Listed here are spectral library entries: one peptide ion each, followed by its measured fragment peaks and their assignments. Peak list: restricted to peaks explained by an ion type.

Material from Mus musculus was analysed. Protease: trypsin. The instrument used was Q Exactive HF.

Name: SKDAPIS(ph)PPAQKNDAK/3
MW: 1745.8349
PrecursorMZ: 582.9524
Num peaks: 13
129.1024 100 y(1)-18
147.1130 14 y(1)
198.1225 4 b(2)-18
216.1347 13 b(2)
218.1508 28 y(2)
331.1624 7 b(3)
402.1997 6 b(4)
447.2169 6 y(4)
519.2708 9 y(10)-98^2
774.4110 8 y(7)
871.4598 38 y(8)
968.5078 10 y(9)
1247.6635 24 y(12)-98
Confidence: 99%